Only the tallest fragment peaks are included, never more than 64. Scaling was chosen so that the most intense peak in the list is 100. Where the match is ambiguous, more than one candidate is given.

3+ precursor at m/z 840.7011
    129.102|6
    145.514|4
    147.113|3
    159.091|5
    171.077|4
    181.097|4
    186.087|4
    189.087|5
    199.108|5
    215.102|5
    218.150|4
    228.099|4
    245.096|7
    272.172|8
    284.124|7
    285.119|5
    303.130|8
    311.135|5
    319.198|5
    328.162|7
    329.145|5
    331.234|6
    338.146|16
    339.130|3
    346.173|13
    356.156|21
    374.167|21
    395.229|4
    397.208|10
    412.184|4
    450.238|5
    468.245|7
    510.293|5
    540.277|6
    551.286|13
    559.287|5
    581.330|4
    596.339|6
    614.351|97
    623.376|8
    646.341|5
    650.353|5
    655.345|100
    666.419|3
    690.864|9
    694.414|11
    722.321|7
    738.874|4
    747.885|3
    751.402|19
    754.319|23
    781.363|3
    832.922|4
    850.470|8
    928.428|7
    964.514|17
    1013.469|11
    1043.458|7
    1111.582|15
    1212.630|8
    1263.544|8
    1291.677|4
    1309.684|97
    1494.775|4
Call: GTWEKPGDAAPM[+15.9949]GYDFW[+31.9898]YQPR - very low; alternatively GTWEKPGDAAP[+15.9949]MGYDFW[+31.9898]YQPR - very low
Precursor neutral mass: 2519.081 Da
Fragment matches, taking the likeliest candidate: [(272.172, "y2"), (781.363, "y5"), (928.428, "y6"), (1043.458, "y7"), (1263.544, "y9"), (754.319, "y11++"), (1013.469, "b10"), (722.321, "y11-CH4SO++"), (159.091, "immonium W")]

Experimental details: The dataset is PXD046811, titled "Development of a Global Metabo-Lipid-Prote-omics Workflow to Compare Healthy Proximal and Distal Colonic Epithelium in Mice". Species of origin: Mus musculus. Proteins were cut into peptides with trypsin. Instrument: Q Exactive HF-X, HCD.